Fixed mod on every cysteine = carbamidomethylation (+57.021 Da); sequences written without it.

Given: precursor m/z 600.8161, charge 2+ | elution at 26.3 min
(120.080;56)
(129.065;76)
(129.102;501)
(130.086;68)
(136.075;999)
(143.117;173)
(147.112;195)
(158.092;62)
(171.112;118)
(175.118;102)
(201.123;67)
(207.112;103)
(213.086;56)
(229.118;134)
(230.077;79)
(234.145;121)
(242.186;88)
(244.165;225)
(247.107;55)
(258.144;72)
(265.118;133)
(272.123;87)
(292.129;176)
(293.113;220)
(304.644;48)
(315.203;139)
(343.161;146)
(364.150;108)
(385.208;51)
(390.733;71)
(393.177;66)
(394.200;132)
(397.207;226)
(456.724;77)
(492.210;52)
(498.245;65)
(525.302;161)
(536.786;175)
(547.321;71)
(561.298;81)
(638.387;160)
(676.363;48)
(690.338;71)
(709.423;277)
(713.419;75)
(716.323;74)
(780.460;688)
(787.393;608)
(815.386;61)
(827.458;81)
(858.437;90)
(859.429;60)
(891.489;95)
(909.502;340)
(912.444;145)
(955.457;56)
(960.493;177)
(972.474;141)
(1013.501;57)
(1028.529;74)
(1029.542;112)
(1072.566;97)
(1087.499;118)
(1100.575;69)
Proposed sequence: GAYEAALKYSK
Estimated confidence: almost certain, 99%
Next best: -
Elemental formula: C55H85N13O17
Theoretical neutral mass: 1199.6186 Da
Matched intensity: 63%
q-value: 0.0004
Source protein: Cyclohex-1-ene-1-carbonyl-CoA dehydrogenase (Fjoh_1932, A5FIK9)
Residues: 256-266
Taxon: Flavobacterium johnsoniae
Observed mass: 1199.618 Da
Marked peaks:
- imm Y, 136.075
- y7, 780.460
- b8-NH3, 787.393
- y1-H2O, 129.102
- y8, 909.502
- y6, 709.423
- y3, 397.207
- int YE, 293.113
- y1, 147.112
- b3, 292.129
- y9²⁺, 536.786
- y4, 525.302
- y5, 638.387
- int YE-CO, 265.118
- b8-NH3²⁺, 394.200
- y2, 234.145
- int AYE, 364.150
- y9, 1072.566
- y8-H2O, 891.489
- int LK, 242.186
- int EAA, 272.123
- b2, 129.065
- y7²⁺, 390.733
- y1-NH3, 130.086
- b5, 492.210
- int EAAL, 385.208
Likely also present: VASNNGIEVAPK, charge 2, m/z 599.82; its peaks: b2 171.112, y2 244.165, b3 258.144, y3 315.203, y7 713.419, y8 827.458, y10 1028.529

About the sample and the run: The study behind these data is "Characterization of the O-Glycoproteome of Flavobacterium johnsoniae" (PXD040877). The sample derives from Flavobacterium johnsoniae UW101. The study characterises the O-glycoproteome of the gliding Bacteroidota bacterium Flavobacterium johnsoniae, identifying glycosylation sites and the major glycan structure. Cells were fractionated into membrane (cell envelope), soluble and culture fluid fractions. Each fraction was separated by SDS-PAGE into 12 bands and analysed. Sample details: strain: UW101; extract: SDS-PAGE gel bands, trypsin digest. Proteins were digested with trypsin. Analysis was carried out on Orbitrap Fusion Lumos.